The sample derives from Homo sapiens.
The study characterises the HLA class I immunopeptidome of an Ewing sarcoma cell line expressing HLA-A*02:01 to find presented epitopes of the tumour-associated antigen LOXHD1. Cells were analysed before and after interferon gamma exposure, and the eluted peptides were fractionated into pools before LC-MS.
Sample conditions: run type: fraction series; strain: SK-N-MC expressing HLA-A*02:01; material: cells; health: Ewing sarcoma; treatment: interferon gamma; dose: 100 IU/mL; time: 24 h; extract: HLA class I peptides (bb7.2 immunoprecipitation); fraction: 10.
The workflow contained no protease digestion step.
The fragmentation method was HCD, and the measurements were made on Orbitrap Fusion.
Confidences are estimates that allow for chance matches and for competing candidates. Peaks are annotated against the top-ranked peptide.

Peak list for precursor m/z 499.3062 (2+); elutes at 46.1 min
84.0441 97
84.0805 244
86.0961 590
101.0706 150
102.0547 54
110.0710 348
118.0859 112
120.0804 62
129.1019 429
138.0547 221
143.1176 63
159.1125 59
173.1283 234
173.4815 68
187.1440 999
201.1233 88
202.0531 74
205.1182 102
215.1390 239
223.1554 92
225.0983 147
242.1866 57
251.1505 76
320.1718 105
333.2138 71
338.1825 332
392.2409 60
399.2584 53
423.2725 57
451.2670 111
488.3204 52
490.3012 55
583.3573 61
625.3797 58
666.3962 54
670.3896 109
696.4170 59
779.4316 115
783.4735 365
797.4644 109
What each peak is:
187.1440 a2
86.0961 Imm-L/I
783.4735 y7
110.0710 Imm-H
338.1825 int LSH
84.0805 Imm-K-NH3
215.1390 b2
173.1283 int LS-CO
225.0983 int SH
118.0859 y1
451.2670 int ILSH
670.3896 y6
320.1718 int LSH-H2O
205.1182 y2
223.1554 int HI-CO
201.1233 int LS
251.1505 int HI
333.2138 y3
583.3573 y5
392.2409 y7^2
242.1866 int IK
490.3012 parent-H2O^2
Best hit: TILSHIKSV
Confidence in the match: very high
Molecular formula: C45H80N12O13
Matched intensity: 71%
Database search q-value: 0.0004
Protein: Serine/threonine-protein kinase ULK4 (ULK4, Q96C45)
Protein positions: 876-884
Observed mass: 996.598 Da
Order taken from the database: T1-I2, H5-I6